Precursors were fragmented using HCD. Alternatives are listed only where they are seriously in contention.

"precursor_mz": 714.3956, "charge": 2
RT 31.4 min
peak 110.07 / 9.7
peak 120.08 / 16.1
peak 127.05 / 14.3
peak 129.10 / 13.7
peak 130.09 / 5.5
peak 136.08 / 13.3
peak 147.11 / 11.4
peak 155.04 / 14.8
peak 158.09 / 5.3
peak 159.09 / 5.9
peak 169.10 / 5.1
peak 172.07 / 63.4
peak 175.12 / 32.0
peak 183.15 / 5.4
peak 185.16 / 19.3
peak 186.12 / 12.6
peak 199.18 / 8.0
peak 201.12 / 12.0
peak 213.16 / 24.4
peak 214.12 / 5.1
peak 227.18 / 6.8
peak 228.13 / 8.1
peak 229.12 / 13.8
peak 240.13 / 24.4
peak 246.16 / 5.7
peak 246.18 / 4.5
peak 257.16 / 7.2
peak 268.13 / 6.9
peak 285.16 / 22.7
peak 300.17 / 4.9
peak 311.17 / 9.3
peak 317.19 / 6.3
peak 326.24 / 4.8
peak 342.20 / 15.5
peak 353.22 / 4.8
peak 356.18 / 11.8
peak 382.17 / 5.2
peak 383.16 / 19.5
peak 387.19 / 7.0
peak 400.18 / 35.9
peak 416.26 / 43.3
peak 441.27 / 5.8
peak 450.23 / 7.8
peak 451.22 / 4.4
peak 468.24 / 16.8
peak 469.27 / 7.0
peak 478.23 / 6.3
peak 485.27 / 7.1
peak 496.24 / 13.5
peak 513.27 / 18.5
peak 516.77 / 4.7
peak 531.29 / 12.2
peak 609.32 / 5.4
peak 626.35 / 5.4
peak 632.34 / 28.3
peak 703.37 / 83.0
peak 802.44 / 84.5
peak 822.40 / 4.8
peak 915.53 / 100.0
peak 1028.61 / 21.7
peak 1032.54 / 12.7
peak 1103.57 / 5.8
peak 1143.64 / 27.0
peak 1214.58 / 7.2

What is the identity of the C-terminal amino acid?
Arginine, symbol R.

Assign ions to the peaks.
y(1) 175.12, y(2) 246.16, y(3) 317.19, y(4) 416.26, y(5) 531.29, y(6) 632.34, y(7) 703.37, y(8) 802.44, y(9) 915.53, y(10) 1028.61, y(11) 1143.64, b(1) 172.07, b(2) 285.16, b(3) 400.18, b(4) 513.27, b(5) 626.35, y(1)-NH3 158.09, y(3)-NH3 300.17, b(2)-NH3 268.13, b(3)-H2O 382.17, b(3)-NH3 383.16, b(4)-NH3 496.24, b(5)-NH3 609.32, a(2) 257.16, a(4) 485.27, int LV-CO 185.16, int IL-CO 199.18, int ID-CO 201.12, int LV 213.16, int IL 227.18, int ID 229.12, int ILV 326.24, int IDI 342.20, int VATD 387.19, int DILV 441.27

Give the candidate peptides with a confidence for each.
[Carbamyl]-QIDILVATDVAAR [0.99]

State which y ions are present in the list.
y1, y2, y3, y4, y5, y6, y7, y8, y9, y10 and y11.